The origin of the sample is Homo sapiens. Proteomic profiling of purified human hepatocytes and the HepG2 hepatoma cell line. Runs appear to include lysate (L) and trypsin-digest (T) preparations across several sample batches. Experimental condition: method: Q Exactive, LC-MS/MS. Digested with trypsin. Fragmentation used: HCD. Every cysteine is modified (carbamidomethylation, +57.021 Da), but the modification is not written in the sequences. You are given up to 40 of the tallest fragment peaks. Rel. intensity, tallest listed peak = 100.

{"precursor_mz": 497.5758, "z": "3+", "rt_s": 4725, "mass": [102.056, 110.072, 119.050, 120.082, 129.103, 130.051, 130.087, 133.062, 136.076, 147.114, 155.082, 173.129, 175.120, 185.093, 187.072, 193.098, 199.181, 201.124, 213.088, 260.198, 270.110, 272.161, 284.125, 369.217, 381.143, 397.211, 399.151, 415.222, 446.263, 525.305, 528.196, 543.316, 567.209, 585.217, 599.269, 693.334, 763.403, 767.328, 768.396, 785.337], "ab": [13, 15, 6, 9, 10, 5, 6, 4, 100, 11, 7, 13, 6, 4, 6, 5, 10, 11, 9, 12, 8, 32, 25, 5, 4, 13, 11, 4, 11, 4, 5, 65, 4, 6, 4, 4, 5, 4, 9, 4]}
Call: ISPDGEEGYPGELK
Posterior probability: 0.99
Chemical formula: C65H99N15O25
Error: +8.0 ppm
Intensity explained: 82%
Bonds covered: 8 of 13
Protein match: Galactose mutarotase (GALM, Q96C23)
Position in protein: 132-145
Precursor neutral mass: 1489.706 Da
Peak annotations: 147.114: y1, 260.198: y2, 446.263: y4, 543.316: y5, 272.161: y5²⁺, 763.403: y7, 201.124: b2, 599.269: b6, 785.337: b8, 129.103: y1-H2O, 130.087: y1-NH3, 525.305: y5-H2O, 767.328: b8-H2O, 173.129: a2, 155.082: int PG, 185.093: int SP, 187.072: int GE, 213.088: int PD, 270.110: int PDG, 284.125: int PGE, 397.211: int PGEL, 399.151: int PDGE, 528.196: int PDGEE, 585.217: int PDGEEG, 102.056: E immonium, 136.076: Y immonium